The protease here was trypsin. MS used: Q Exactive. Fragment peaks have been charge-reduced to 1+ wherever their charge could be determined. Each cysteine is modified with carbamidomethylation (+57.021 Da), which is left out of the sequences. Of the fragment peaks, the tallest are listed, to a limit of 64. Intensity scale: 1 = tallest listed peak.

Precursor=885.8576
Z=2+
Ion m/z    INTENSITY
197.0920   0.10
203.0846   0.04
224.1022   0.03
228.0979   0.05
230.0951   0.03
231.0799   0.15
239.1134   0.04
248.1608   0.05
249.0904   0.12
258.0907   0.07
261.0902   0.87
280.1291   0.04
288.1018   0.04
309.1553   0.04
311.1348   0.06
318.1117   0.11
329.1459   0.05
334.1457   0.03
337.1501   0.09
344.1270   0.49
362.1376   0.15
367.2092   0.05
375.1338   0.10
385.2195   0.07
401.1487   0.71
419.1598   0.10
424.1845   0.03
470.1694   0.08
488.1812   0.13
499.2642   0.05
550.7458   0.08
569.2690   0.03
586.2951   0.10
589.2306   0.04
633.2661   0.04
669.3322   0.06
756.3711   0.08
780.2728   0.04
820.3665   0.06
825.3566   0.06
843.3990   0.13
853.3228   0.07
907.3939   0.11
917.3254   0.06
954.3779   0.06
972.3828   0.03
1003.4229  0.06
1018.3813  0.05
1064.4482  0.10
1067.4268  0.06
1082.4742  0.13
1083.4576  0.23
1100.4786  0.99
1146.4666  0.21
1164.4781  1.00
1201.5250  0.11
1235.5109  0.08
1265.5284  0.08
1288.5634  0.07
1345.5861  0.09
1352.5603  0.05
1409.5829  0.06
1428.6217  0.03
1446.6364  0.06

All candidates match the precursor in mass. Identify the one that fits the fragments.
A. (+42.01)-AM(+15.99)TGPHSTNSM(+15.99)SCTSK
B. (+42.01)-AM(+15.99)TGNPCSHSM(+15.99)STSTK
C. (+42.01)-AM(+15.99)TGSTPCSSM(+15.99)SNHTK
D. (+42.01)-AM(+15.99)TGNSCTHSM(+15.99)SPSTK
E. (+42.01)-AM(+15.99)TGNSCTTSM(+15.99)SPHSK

Pick C, (+42.01)-AM(+15.99)TGSTPCSSM(+15.99)SNHTK.

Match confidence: confident
Marked peaks:
| m/z | ion |
|---|---|
| 1164.48 | y10 |
| 1100.48 | y10-CH4SO |
| 261.09 | b2 |
| 401.15 | b4-H2O |
| 344.13 | b3-H2O |
| 1146.47 | y10-H2O |
| 362.14 | b3 |
| 231.08 | internal-M(+15.99)T-H2O |
| 843.40 | y8-CH4SO |
| 488.18 | b5-H2O |
| 249.09 | internal-M(+15.99)T |
| 907.39 | y8 |
| 1201.53 | y11-CH4SO |
| 197.09 | b2-CH4SO |
| 586.30 | y5 |
| 419.16 | b4 |
| 1345.59 | y13-CH4SO |
| 1265.53 | y11 |
| 1288.56 | y12-CH4SO |
| 258.09 | internal-PC |
| 385.22 | y3 |
| 820.37 | y7 |
| 1003.42 | y9-CH4SO |
| 1409.58 | y13 |
| 1446.64 | y14-CH4SO |
| 1067.43 | y9 |
| 669.33 | y6-CH4SO |
| 248.16 | y2 |
| 367.21 | y3-H2O |
| 499.26 | y4 |
| 1352.56 | y12 |
| 633.27 | y11(2+) |
| 239.11 | internal-HT |
| 589.23 | b6-H2O |
| 334.15 | a3 |
| 569.27 | y5-NH3 |
| 230.10 | internal-PC-CO |